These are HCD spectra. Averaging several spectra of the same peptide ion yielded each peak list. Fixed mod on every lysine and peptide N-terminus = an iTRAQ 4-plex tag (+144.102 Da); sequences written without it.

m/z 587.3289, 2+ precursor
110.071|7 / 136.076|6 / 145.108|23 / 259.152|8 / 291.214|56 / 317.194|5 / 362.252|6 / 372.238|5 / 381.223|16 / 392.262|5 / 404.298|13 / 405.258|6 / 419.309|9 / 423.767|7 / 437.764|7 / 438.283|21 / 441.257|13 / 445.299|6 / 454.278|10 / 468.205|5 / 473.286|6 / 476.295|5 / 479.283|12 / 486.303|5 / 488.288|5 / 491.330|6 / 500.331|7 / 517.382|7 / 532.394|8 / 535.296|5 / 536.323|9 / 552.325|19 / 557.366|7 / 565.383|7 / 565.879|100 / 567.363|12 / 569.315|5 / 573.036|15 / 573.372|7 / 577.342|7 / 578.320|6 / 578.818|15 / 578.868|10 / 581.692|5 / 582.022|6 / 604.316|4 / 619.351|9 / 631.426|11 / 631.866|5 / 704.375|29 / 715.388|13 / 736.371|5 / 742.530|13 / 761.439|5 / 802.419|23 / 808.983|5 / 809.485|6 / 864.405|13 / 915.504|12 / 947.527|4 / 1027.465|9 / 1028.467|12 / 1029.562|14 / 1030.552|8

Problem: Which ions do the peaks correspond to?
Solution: 291.21 = y1 +K, 438.28 = y2 +F, 552.33 = y3 +N, 715.39 = y4 +Y, 802.42 = y5 +S, 915.50 = y6 +L, 259.15 = b1 +N, 372.24 = b2 +L, 736.37 = b5 +SYN, 535.30 = y3-NH3, 441.26 = b3-H2O, 604.32 = b4-H2O, 578.32 = precursor-H2O++, 578.82 = precursor-NH3++, 136.08 = imm Y, 145.11 = whole tag

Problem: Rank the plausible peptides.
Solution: NLSYNFK [near certain]